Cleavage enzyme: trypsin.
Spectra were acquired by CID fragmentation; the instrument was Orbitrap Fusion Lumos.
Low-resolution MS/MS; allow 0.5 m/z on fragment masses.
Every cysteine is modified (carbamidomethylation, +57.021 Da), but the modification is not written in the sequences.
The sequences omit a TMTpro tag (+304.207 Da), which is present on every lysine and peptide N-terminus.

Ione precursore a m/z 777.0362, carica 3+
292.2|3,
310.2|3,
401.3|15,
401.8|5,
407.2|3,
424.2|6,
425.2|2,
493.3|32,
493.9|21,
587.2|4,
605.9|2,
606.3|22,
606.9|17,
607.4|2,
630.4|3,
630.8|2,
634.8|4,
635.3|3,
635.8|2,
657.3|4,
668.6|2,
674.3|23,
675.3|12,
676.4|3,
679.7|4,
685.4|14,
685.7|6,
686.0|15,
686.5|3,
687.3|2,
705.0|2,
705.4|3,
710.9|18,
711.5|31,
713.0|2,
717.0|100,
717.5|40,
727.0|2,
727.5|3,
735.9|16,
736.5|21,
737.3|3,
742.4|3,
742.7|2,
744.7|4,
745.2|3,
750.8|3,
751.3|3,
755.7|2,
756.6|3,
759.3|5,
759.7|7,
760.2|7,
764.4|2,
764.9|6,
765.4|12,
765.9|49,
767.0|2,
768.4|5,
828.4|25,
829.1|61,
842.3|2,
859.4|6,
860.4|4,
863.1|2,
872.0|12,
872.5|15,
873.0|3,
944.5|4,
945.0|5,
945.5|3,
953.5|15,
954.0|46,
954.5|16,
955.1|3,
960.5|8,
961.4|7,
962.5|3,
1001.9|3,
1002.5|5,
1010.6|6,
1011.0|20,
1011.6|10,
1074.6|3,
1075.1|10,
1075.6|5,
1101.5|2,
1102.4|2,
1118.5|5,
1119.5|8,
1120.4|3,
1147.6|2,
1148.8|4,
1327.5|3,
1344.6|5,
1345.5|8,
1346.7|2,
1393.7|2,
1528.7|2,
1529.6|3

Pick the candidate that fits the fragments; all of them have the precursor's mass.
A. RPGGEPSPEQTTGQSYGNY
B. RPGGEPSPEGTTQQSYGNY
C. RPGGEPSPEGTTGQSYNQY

RPGGEPSPEGTTGQSYNQY, choice C. Matches among the b and y ions: 7 for A, 12 for B and 21 for C.

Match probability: 99%
Labelled peaks:
mz,ion
292.2,y2-H2O
310.2,y2
401.3,b5^2
407.2,y3-NH3
424.2,y3
425.2,y3+i
493.3,b7^2
587.2,y4
606.3,b9^2
634.8,b10^2
674.3,y5
675.3,y5+i
685.4,b11^2
735.9,b12^2
764.4,b13^2
828.4,b14^2
842.3,y7-NH3
859.4,y7
860.4,y7+i
872.0,b15^2
953.5,b16^2
960.5,y8
1010.6,b17^2
1074.6,b18^2
1118.5,y10
1344.6,y12
1528.7,y14